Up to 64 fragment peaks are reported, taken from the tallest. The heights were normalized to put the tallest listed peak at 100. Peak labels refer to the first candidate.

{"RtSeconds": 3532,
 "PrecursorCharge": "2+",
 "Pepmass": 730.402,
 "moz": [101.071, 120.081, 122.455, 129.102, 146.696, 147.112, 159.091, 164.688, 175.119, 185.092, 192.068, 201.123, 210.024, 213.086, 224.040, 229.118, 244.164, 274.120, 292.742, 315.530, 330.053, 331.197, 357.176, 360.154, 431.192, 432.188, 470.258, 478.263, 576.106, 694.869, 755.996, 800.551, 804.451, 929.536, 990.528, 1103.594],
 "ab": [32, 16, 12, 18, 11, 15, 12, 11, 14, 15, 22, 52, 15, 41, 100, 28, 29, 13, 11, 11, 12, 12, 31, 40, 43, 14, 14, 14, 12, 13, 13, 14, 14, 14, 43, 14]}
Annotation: y1 +K at 147.112; y2 +P at 244.164; y3 +S at 331.197; y4 +F at 478.263; y7 +QVV at 804.451; y8 +W at 990.528; b2 +DL at 229.118; b3 +Q at 357.176; b4 +L at 470.258; y1-H2O at 129.102; a2 at 201.123; imm Q at 101.071; imm F at 120.081; imm W at 159.091
Best match: DLQLWQVVFSPK (prob. 0.98)
Mods: none; Intensity explained: 42%

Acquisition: The protein sample was treated with trypsin for digestion. These spectra were measured on Q Exactive HF.